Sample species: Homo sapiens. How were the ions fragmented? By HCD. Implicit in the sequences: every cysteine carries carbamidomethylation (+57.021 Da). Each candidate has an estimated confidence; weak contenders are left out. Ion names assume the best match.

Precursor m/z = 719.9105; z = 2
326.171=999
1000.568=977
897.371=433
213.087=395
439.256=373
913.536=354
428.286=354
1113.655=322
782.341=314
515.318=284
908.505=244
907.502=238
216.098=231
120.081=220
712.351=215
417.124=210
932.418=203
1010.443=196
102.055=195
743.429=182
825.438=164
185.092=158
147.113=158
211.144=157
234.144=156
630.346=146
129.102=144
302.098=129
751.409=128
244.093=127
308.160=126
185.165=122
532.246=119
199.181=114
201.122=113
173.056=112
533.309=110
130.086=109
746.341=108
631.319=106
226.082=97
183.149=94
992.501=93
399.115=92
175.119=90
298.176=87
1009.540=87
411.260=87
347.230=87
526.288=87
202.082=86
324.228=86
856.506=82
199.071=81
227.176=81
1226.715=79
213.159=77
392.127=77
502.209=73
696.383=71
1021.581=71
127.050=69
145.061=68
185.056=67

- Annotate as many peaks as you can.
  147.113 [y1], 428.286 [y4], 515.318 [y5], 630.346 [y6], 743.429 [y7], 856.506 [y8], 913.536 [y9], 1000.568 [y10], 1113.655 [y11], 213.087 [b2], 326.171 [b3], 439.256 [b4], 526.288 [b5], 129.102 [y1-H2O], 130.086 [y1-NH3], 411.260 [y4-NH3], 308.160 [b3-H2O], 185.092 [a2], 298.176 [a3], 127.050 [int SG-H2O], 145.061 [int SG], 183.149 [int PL-CO], 199.181 [int LL-CO], 201.122 [int LS], 211.144 [int PL], 227.176 [int LL], 324.228 [int PLL]

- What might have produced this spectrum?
  DPLLSGLLDSPALK 0.99

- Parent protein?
  Fatty acid synthase (FASN, P49327), residues 1212 to 1225.

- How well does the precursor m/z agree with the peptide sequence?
  theoretical_mz=719.9112; error=-1.0 ppm.

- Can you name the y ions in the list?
  y1, y4, y5, y6, y7, y8, y9, y10 and y11.

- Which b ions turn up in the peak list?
  b2, b3, b4 and b5.